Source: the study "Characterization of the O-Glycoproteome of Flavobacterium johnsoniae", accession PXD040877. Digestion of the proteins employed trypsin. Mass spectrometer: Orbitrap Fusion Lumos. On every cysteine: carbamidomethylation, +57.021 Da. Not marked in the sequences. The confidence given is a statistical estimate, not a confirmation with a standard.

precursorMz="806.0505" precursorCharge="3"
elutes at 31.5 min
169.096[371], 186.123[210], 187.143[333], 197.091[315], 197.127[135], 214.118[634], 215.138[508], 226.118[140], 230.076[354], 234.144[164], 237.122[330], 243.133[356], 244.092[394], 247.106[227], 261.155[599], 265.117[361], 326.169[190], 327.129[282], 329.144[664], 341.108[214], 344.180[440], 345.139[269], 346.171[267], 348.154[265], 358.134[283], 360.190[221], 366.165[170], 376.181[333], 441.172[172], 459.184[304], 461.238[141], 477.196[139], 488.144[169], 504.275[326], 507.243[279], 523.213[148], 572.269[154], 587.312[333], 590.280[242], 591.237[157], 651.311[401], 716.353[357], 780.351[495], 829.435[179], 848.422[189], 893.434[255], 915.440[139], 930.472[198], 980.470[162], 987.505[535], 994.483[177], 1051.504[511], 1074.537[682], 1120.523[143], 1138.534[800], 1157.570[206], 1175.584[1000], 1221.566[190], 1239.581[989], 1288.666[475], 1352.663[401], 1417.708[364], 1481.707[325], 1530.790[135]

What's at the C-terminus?
Lysine, written K.

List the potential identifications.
{"VNDQTYTLEITSGTIEM[Oxidation]KDNK": "almost certain"}

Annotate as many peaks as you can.
186.123: a2; 197.091: b2-17; 214.118: b2; 261.155: y2; 326.169: int TLE-18; 327.129: int DQT-18; 329.144: b3; 344.180: int TLE; 345.139: int DQT; 348.154: int TYT-18; 358.134: int NDQ; 366.165: int TYT; 376.181: y3; 459.184: int NDQT; 504.275: y4; 507.243: int YTLE; 587.312: y5-64; 651.311: y5; 716.353: y6-64; 780.351: y6; 829.435: y7-64; 848.422: y15^2; 893.434: y7; 980.470: y17^2; 987.505: y9-64; 994.483: y8; 1051.504: y9; 1074.537: y10-64; 1120.523: y10-18; 1138.534: y10; 1175.584: y11-64; 1221.566: y11-18; 1239.581: y11; 1288.666: y12-64; 1352.663: y12; 1417.708: y13-64; 1481.707: y13; 1530.790: y14-64